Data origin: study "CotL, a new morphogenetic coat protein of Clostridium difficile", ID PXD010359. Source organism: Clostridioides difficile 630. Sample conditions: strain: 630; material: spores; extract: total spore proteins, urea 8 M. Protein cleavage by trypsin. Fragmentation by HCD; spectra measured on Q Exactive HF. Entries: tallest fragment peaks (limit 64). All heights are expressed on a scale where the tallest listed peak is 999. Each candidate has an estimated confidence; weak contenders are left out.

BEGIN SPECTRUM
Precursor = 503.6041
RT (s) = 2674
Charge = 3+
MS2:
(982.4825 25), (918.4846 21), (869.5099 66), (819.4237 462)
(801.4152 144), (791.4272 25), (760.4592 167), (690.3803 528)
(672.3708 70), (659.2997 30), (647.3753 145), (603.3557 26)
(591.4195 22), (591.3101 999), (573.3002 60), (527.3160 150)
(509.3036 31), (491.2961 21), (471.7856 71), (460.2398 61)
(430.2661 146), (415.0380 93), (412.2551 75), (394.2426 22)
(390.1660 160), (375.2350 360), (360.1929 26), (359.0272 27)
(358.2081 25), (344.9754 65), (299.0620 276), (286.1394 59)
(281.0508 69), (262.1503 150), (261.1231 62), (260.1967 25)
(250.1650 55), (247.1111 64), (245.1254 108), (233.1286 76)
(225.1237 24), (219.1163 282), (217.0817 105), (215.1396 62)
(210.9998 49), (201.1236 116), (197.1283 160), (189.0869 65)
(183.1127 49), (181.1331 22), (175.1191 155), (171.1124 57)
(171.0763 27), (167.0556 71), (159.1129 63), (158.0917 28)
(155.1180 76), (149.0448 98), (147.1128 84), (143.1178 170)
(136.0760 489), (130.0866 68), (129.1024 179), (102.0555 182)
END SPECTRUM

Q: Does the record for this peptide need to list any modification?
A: No, none to report.

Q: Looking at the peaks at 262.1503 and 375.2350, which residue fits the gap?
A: The gap equals 113.0847 and corresponds to leucine or isoleucine (L/I), which has a residue mass of 113.0841.

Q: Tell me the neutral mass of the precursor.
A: The neutral mass is 1507.790 Da, from (m/z − 1.00728) × 3.

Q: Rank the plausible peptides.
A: KISTPYEVSEISR
ID confidence: 99%

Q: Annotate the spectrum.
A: 175.1191: y1 | 262.1503: y2 | 375.2350: y3 | 591.3101: y5 | 982.4825: y8 | 430.2661: b4 | 527.3160: b5 | 690.3803: b6 | 819.4237: b7 | 918.4846: b8 | 158.0917: y1-NH3 | 245.1254: y2-NH3 | 358.2081: y3-NH3 | 573.3002: y5-H2O | 412.2551: b4-H2O | 509.3036: b5-H2O | 672.3708: b6-H2O | 801.4152: b7-H2O | 791.4272: a7 | 171.0763: ST-H2O internal | 183.1127: IS-H2O internal | 189.0869: ST internal | 201.1236: IS internal | 217.0817: SE internal | 233.1286: PY-CO internal | 261.1231: PY internal | 286.1394: STP internal | 390.1660: PYE internal | 102.0555: immonium E | 136.0760: immonium Y

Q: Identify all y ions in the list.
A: y1, y2, y3, y5 and y8.

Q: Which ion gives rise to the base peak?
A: m/z: 591.3101 | Ion: y5 | Description: the last 5 residues (SEISR), charge 1+

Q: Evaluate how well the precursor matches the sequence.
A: We calculate m/z 503.6034, so the error is +1.5 ppm.